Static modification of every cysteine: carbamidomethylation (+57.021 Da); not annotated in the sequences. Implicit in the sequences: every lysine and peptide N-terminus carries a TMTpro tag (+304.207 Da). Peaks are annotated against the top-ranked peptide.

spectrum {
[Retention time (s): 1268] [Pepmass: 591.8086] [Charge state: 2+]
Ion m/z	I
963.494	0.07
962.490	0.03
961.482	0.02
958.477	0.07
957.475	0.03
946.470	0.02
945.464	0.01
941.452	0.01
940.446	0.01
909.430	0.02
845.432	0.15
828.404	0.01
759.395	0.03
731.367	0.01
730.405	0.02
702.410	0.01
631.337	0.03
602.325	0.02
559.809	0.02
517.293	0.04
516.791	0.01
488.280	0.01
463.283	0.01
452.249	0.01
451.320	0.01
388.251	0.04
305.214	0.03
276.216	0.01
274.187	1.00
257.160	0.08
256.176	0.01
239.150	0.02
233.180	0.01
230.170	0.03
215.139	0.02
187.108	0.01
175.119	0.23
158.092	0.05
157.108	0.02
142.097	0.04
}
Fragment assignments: 157.108 [y1-H2O] | 158.092 [y1-NH3] | 175.119 [y1] | 256.176 [y2-H2O] | 257.160 [y2-NH3] | 274.187 [y2] | 305.214 [intact tag] | 452.249 [b1] | 488.280 [y4] | 517.293 [b2-CH4SO] | 559.809 [precursor-CH4SO++] | 602.325 [y5] | 631.337 [b3-CH4SO] | 730.405 [b4-CH4SO] | 731.367 [y6] | 845.432 [b5-CH4SO] | 909.430 [b5]
Sequences that fit:
- M(+15.99)ENVDVR, confident
Modified residues: oxidation on M1
Molecular formula: C42[13C]7H84N12[15N]2O17S
Precursor mass error: -0.7 ppm
Explained intensity: 76%
Backbone bonds with an ion: 5 of 6
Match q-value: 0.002
Source protein: Caytaxin (Atcay, Q1M168)
Residues: 10-16
Observed mass: 1181.603 Da
Residues the ladder does not order: V4-D5

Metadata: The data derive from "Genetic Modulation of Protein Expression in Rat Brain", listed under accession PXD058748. The origin of the sample is Rattus norvegicus. Sample details: material: whole brain. Digest: trypsin. Mass spectrometer: Orbitrap Fusion. Fragmentation method: HCD.